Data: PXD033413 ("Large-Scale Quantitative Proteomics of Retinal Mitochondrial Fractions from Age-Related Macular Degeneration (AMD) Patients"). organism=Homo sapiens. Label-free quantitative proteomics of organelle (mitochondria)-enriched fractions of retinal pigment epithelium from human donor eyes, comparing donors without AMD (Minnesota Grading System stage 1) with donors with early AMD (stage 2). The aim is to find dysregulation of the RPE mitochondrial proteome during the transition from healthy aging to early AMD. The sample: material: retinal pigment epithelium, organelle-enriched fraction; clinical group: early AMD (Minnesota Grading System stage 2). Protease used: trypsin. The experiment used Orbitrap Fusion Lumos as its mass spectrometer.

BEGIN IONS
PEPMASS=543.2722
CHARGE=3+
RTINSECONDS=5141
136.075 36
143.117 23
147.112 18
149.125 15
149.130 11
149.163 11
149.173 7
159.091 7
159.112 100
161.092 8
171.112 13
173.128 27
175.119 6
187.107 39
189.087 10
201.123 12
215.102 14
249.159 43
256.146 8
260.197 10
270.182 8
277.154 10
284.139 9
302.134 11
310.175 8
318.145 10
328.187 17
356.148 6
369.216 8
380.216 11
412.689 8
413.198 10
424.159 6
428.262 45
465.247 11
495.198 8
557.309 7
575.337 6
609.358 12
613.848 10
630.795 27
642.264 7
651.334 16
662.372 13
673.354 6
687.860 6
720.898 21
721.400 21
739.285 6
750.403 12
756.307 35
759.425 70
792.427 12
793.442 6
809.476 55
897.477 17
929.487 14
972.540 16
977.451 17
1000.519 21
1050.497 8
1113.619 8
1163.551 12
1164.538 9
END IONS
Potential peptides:
  GNHDAFNIPSLDSIK: firm, 99%
Modified residues: none
Chemical formula: C71H110N20O24
Theoretical neutral mass: 1626.8002 Da
Mass error: -3.3 ppm
Explained intensity: 19%
Bonds covered: 9 of 14
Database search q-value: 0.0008
From protein: Transmembrane protein 62 (TMEM62, Q0P6H9)
Protein positions: 141-155
Species: Homo sapiens
Observed mass: 1626.795 Da
Order taken from the database: G1-D4, L11-S13
Peak identities: 147.112 y1; 260.197 y2; 380.216 y7^2; 424.159 b4; 495.198 b5; 575.337 y5; 642.264 b6; 651.334 y12-H2O^2; 662.372 y6; 739.285 b7-NH3; 756.307 b7; 759.425 y7